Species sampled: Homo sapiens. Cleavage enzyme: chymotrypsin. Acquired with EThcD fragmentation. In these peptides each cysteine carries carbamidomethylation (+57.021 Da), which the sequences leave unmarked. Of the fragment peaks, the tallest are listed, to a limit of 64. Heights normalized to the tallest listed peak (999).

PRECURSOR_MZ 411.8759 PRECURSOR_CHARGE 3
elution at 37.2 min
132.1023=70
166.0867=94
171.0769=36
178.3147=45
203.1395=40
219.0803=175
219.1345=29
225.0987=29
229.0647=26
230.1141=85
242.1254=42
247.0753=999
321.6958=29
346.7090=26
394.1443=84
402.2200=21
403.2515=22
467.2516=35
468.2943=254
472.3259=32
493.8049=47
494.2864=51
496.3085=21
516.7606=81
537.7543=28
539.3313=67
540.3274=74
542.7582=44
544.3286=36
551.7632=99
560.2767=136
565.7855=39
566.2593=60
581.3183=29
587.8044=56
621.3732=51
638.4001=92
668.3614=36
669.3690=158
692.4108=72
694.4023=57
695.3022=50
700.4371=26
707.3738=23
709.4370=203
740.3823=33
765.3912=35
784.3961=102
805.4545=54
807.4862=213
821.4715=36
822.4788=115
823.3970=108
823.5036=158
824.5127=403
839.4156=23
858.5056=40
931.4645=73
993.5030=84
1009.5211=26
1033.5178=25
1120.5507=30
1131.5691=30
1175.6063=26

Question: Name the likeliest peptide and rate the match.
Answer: SHLGKEDFTSL
Match probability: 99%

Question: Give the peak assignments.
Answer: 132.1023 [y1]; 219.1345 [y2]; 225.0987 [b2]; 242.1254 [c2]; 467.2516 [y4]; 516.7606 [c9(2+)]; 540.3274 [c5]; 542.7582 [b10-H2O(2+)]; 551.7632 [b10(2+)]; 560.2767 [c10(2+)]; 565.7855 [z10(2+)]; 566.2593 [z5]; 668.3614 [c6-H]; 669.3690 [c6]; 695.3022 [z6]; 784.3961 [c7]; 823.3970 [z7]; 839.4156 [y7]; 931.4645 [c8]; 993.5030 [z9]; 1009.5211 [y9]; 1131.5691 [z10+H]

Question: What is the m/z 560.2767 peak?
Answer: mz=560.2767; ion=c10(2+); description=the first 10 residues (SHLGKEDFTS), charge 2+

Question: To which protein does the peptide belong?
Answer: Vitamin D-binding protein (GC, P02774), residues 33 to 43.

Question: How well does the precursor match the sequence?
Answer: The error is +1.7 ppm, given a calculated m/z of 411.8752.

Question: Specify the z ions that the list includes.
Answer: z5, z6, z7, z9 and z10.